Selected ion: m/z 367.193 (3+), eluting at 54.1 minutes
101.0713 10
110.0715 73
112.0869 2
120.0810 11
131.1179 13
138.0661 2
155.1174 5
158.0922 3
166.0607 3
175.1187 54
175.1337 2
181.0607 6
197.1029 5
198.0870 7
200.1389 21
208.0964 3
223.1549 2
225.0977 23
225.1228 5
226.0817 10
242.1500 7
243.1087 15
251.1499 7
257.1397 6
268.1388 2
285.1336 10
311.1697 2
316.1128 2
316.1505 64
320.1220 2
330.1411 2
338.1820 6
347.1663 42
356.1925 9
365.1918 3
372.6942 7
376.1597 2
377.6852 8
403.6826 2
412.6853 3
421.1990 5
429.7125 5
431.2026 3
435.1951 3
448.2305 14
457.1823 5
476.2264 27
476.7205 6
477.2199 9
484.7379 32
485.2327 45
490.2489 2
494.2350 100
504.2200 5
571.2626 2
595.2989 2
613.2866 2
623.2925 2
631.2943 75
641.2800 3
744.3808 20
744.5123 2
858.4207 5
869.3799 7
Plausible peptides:
1) IQNIHFGDR | 99%
Molecular formula: C48H74N16O14
Theoretical neutral mass: 1098.5570 Da
Share of listed intensity explained: 79%
Protein's organism: Homo sapiens
Order not shown by the fragments: I1-Q2, G7-D8
Fragment ions:
imm. Q	101.0713
imm. H	110.0715
imm. R-NH3	112.0869
imm. F	120.0810
y1-NH3	158.0922
y1	175.1187
IH-CO internal	223.1549
b2-NH3	225.1228
b2	242.1500
QN internal	243.1087
IH internal	251.1499
HF-CO internal	257.1397
HF internal	285.1336
y5 2+	316.1505
FGD internal	320.1220
y3-NH3	330.1411
b3-H2O	338.1820
y3	347.1663
b3	356.1925
NIH internal	365.1918
y6 2+	372.6942
y7-NH3 2+	421.1990
y7 2+	429.7125
HFGD internal	457.1823
y4-H2O	476.2264
y8-H2O 2+	484.7379
y8-NH3 2+	485.2327
y4	494.2350
y5-H2O	613.2866
y5	631.2943
y6	744.3808
y7	858.4207

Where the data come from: Organism(s): Homo sapiens. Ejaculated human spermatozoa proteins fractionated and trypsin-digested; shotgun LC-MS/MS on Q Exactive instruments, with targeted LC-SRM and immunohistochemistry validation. The sample: material: ejaculated spermatozoa. Enzymatic digestion was performed using trypsin. The fragments were produced by HCD.